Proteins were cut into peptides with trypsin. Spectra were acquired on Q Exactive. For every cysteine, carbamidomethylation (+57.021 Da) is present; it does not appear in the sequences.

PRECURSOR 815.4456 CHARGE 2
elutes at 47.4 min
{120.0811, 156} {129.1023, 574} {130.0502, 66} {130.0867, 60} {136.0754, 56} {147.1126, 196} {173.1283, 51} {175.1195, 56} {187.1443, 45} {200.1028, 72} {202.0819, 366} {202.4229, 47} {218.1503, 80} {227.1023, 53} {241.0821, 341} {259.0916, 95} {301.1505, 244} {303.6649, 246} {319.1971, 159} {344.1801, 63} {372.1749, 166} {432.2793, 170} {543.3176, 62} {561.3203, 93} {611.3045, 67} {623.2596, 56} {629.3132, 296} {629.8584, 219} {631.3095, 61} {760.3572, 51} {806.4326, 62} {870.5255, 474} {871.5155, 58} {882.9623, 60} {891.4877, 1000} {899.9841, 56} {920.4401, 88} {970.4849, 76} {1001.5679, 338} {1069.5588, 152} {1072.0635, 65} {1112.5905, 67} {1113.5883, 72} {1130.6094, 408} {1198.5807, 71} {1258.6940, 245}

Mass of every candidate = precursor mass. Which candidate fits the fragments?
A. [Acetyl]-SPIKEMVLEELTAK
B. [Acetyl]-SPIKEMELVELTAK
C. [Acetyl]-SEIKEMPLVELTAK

Choice C ([Acetyl]-SEIKEMPLVELTAK). b and y ions matched: 9 for A, 10 for B and 18 for C.

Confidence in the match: 99%
What each peak is: 129.10 (y1-H2O); 870.53 (y8); 1130.61 (y10); 241.08 (b2-H2O); 1001.57 (y9); 629.31 (b5); 1258.69 (y11); 629.86 (y11 2+); 147.11 (y1); 432.28 (y4); 372.17 (b3); 319.20 (y3); 1069.56 (b9); 259.09 (b2); 561.32 (y5); 218.15 (y2); 970.48 (b8); 1113.59 (y10-NH3); 1198.58 (b10); 1112.59 (y10-H2O); 611.30 (b5-H2O); 130.05 (b1); 344.18 (a3); 543.32 (y5-H2O); 806.43 (parent-H2O 2+); 130.09 (y1-NH3); 760.36 (b6)